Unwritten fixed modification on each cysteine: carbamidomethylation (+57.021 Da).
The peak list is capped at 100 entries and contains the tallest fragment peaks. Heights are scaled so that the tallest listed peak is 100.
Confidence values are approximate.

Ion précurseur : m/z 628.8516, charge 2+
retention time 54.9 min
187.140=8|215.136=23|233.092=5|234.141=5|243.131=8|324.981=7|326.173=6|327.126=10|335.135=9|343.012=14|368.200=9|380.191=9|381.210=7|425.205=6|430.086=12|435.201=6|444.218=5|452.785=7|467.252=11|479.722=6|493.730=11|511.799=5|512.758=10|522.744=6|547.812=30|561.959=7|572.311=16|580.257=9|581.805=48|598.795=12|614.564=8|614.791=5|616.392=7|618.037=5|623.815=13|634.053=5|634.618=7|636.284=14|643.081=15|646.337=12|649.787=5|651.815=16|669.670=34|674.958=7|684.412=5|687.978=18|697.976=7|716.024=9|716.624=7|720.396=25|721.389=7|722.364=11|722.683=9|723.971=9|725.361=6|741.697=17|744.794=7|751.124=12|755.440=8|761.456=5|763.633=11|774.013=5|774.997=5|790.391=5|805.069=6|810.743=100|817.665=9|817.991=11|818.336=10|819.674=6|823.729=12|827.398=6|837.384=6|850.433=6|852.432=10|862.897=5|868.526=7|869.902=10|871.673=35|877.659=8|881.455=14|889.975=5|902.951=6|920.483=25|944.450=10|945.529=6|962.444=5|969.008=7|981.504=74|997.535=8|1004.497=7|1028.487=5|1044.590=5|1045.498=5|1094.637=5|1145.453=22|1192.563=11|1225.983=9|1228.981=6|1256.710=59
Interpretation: ITPDVDGIVLSK
Chance of being right: 90%
Alternatives: none in contention
Modifications: none; Chemical formula: C56H97N13O19; Intensity explained: 5%; Neutral mass: 1255.689 Da
Fragment assignments: 234.141 [y2 +SK]; 616.392 [y6]; 945.529 [y9 +DVD]; 572.311 [y11++ +TP]; 215.136 [b2 +IT]; 187.140 [a2]

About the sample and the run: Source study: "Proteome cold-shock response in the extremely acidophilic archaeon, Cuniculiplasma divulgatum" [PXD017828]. Sample organism: Cuniculiplasma divulgatum. Experimental condition: strain: S5 (JCM 30642T); material: cells; medium: modified DSMZ medium 88. The digestion used trypsin.